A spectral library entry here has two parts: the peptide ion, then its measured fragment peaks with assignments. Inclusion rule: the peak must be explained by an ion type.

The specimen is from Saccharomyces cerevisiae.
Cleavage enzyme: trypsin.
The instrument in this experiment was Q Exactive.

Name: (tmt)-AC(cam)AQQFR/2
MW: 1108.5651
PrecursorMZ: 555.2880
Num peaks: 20
112.0872 21 imm(R-NH3)
120.0811 32 imm(F)
133.0435 6 imm(C(cam))
158.0928 28 y1-NH3
175.1194 56 y1
230.1708 100 whole tag
273.2130 12 a1
301.2081 12 b1
305.1617 10 y2-NH3
360.1350 7 int C(cam)AQ
433.2448 6 a2
461.2389 25 b2
504.2808 9 a3
532.2756 25 b3
632.3416 9 a4
649.3442 7 y5
660.3344 32 b4
760.3975 6 a5
788.3938 17 b5
809.3745 13 y6
Estimated probability: 0.99

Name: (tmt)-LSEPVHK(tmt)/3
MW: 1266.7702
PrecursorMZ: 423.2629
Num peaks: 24
110.0715 63 imm(H)
199.0719 2 int SE-H2O
217.0825 1 int SE
230.1709 41 whole tag
257.1717 51 y2^2+
315.2599 6 a1
343.2551 17 b1
355.2310 3 y4^2+
359.2501 2 y1-NH3
376.2766 66 y1
402.2927 3 a2
412.2768 7 b2-H2O
430.2874 27 b2
495.3255 3 y2-H2O
513.3360 54 y2
531.3354 25 a3
541.3192 6 b3-H2O
559.3301 100 b3
612.4045 6 y3
638.3723 2 b4-H2O
656.3831 19 b4
709.4542 4 y4
727.4568 13 a5
755.4512 11 b5
Estimated probability: 0.99

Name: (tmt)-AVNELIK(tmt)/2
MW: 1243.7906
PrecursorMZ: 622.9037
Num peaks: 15
230.1708 100 whole tag
273.2133 23 a1
301.2080 36 b1
376.2767 33 y1
400.2770 10 b2
489.3607 14 y2
514.3210 8 b3
602.4436 6 y3
615.3670 6 a4
643.3624 20 b4
728.4524 4 a5
756.4446 15 b5
845.5311 8 y5
869.5309 8 b6
944.6013 7 y6
Estimated probability: 0.98